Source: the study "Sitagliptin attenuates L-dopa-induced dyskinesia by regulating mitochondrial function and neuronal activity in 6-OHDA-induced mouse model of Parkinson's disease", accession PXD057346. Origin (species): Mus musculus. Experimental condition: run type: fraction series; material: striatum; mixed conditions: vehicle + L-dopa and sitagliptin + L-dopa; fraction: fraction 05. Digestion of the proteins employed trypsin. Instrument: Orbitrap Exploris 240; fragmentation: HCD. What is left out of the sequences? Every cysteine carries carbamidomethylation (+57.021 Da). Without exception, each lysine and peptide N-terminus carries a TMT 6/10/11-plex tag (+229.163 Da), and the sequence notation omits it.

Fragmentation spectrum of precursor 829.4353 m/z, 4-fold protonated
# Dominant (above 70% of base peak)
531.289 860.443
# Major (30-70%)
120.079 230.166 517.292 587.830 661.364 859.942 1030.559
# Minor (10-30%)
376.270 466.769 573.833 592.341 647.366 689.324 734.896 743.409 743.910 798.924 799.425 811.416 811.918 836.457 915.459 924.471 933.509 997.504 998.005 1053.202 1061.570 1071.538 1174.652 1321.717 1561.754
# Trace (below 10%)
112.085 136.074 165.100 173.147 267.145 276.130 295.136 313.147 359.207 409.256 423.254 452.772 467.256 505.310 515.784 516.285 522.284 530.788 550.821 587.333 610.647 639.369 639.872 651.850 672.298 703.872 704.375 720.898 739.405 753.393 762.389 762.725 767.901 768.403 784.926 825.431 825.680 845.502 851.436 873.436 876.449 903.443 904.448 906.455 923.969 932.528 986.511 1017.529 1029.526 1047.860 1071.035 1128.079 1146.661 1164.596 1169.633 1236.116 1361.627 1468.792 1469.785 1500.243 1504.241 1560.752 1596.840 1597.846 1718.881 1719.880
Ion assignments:
- 376.270: y1
- 505.310: y2
- 592.341: y3
- 739.405: y4
- 836.457: y5
- 933.509: y6
- 467.256: y6++
- 1030.559: y7
- 515.784: y7++
- 703.872: y10++
- 767.901: y11++
- 811.416: y12++
- 1718.881: y13
- 859.942: y13++
- 923.969: y14++
- 997.504: y15++
- 1071.035: y16++
- 359.207: b1
- 845.502: b3
- 423.254: b3++
- 932.528: b4
- 466.769: b4++
- 1061.570: b5
- 531.289: b5++
- 1174.652: b6
- 587.830: b6++
- 1321.717: b7
- 661.364: b7++
- 1468.792: b8
- 734.896: b8++
- 1596.840: b9
- 798.924: b9++
- 762.389: b15+++
- 1169.633: y8-NH3
- 851.436: y13-NH3++
- 915.459: y14-NH3++
- 522.284: b5-H2O++
- 1146.661: a6
- 267.145: internal-FF-CO
- 276.130: internal-FQ
- 295.136: internal-FF
- 313.147: internal-QPS
- 689.324: internal-PSQGYR
- 112.085: immonium R-NH3
- 120.079: immonium F
- 136.074: immonium Y
- 230.166: cleaved tag
- 516.285: y7++ M+1
- 704.375: y10++ M+1
- 768.403: y11++ M+1
- 799.425: b9++ M+1
- 811.918: y12++ M+1
- 860.443: y13++ M+1
- 924.471: y14++ M+1
- 998.005: y15++ M+1
- 1469.785: b8 M+1
- 1597.846: b9 M+1
- 1719.880: y13 M+1
What it could be:
#1 EKESEIFFQPSQGYRPPPFSEK (0.99)
Molecular formula: C145[13C]12H235N32[15N]3O43
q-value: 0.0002
Organism: Mus musculus
Neutral mass: 3313.712 Da